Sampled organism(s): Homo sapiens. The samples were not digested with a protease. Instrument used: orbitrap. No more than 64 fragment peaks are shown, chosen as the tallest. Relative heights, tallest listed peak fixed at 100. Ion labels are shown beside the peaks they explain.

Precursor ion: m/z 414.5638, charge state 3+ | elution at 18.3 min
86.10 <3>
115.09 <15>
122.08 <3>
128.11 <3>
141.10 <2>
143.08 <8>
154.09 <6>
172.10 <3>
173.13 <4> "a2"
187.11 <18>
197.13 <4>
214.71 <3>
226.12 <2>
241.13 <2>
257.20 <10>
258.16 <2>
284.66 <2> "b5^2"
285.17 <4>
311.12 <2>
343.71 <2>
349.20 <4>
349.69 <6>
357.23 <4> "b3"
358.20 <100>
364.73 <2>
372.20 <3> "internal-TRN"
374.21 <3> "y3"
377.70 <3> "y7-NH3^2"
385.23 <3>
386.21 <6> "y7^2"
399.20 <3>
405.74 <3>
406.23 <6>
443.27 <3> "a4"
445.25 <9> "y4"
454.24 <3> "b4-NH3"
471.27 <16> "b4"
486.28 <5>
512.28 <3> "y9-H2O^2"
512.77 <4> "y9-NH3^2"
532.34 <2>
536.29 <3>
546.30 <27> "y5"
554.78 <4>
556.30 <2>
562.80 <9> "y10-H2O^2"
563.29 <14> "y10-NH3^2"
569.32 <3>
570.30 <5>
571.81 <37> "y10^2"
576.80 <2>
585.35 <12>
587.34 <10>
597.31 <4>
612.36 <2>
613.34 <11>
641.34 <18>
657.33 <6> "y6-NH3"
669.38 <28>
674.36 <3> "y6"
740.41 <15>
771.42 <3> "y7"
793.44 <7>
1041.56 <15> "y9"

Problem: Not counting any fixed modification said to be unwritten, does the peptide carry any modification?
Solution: Nope.

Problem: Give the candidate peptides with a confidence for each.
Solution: VTRNPQTARQA
Estimated probability: 99%

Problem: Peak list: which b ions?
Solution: b3, b4 and b5.